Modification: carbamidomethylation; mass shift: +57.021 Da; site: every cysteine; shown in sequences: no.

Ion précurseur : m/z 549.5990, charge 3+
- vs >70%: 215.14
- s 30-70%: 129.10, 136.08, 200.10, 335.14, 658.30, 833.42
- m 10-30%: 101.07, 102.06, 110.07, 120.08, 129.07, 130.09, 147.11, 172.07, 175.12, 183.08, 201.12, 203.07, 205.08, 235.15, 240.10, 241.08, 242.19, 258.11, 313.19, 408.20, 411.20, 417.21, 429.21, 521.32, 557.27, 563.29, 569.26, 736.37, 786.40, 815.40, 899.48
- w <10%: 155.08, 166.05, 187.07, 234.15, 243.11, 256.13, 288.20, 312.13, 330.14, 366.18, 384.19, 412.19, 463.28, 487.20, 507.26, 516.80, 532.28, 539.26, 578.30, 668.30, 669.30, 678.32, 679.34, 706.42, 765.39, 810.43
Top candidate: QNSVQEQPGTACLSK
Posterior probability: 0.99
Bonds covered: 11 of 14
From protein: Anillin (ANLN, Q9NQW6)
Precursor neutral mass: 1645.775 Da
Fragment matches:
833.42 y8
129.10 y1-H2O
101.07 a1
147.11 y1
736.37 y7
102.06 imm(E)
417.21 y8 2+
130.09 y1-NH3
411.20 b4-H2O
429.21 b4
557.27 b5
815.40 y8-H2O
234.15 y2
539.26 b5-H2O
243.11 b2
507.26 y4
384.19 internal QPGT
256.13 internal PGT
679.34 y6
330.14 b3
578.30 y5
487.20 internal PGTAC
312.13 b3-H2O
668.30 b6-H2O

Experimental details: The material is from Homo sapiens. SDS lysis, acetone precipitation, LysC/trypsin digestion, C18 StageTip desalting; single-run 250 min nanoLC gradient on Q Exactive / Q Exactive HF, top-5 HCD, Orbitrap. Digested with trypsin. The technique used to fragment the peptides was HCD.